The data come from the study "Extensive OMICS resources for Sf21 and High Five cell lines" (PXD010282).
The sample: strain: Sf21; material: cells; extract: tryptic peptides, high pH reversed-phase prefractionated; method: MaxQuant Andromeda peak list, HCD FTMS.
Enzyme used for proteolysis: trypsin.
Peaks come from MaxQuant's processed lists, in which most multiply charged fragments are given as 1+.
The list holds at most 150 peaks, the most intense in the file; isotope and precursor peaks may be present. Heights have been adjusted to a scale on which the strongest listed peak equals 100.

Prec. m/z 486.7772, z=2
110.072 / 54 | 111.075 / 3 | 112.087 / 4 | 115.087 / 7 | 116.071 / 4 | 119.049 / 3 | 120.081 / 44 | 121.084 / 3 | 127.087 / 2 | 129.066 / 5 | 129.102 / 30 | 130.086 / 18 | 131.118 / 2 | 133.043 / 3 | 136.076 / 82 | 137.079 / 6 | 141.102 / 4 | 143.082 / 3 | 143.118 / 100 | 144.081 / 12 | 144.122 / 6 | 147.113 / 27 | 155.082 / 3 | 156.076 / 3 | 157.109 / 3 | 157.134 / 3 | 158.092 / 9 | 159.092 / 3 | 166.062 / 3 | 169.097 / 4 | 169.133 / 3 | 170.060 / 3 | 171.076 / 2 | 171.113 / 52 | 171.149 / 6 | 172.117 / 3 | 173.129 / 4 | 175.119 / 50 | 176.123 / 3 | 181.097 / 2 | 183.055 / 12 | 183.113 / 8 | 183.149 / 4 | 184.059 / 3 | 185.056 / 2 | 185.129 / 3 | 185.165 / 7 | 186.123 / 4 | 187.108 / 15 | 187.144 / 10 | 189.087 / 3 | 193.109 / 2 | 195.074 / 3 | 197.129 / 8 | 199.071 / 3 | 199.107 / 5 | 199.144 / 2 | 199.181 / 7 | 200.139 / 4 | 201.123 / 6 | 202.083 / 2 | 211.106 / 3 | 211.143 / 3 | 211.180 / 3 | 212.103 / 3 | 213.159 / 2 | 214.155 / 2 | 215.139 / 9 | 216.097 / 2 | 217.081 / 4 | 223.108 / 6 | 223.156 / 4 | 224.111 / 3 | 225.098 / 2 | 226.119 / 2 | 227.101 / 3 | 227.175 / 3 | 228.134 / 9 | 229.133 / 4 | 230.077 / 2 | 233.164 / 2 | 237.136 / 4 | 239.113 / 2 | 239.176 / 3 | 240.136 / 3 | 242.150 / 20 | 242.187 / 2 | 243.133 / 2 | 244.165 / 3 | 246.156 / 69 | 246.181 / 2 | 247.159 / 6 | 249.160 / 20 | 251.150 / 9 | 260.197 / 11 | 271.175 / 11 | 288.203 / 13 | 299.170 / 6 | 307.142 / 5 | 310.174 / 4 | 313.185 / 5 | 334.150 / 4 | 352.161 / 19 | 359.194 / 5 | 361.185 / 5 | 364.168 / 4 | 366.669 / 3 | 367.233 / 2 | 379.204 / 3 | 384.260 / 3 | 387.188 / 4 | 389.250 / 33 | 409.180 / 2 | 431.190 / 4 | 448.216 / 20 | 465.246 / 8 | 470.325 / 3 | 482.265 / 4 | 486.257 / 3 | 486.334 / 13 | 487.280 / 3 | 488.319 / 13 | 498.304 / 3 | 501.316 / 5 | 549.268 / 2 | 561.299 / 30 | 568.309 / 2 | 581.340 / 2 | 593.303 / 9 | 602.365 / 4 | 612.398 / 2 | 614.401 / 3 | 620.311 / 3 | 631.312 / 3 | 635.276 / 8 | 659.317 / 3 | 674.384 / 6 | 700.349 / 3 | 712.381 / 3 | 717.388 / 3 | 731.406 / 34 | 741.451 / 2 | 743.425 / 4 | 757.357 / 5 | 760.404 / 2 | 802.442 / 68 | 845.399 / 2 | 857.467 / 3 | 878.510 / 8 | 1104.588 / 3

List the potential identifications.
1. AVAGLISDAR, 0.99

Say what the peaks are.
| m/z | ion |
|---|---|
| 112.09 | imm(R-17) |
| 143.12 | a2 |
| 144.12 | a2 iso1 |
| 157.11 | y1-18 |
| 158.09 | y1-17 |
| 171.11 | b2 |
| 172.12 | b2 iso1 |
| 175.12 | y1 |
| 176.12 | y1 iso1 |
| 214.16 | a3 |
| 228.13 | int(VAG) |
| 229.13 | y2-17 |
| 242.15 | b3 |
| 246.16 | y2 |
| 247.16 | y2 iso1 |
| 271.18 | a4 |
| 299.17 | b4 |
| 361.19 | y3 |
| 387.19 | int(ISDA) |
| 431.19 | y4-17 |
| 448.22 | y4 |
| 561.30 | y5 |
| 674.38 | y6 |
| 731.41 | y7 |
| 802.44 | y8 |

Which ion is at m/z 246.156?
For m/z 246.156, the assignment is y2: the last 2 residues (AR), charge 1+.

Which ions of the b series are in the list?
b2, b3 and b4.

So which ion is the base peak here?
The ion observed at m/z 143.118 is a2. It represents the first 2 residues (AV), charge 1+, minus CO.

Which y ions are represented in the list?
y1, y2, y3, y4, y5, y6, y7 and y8.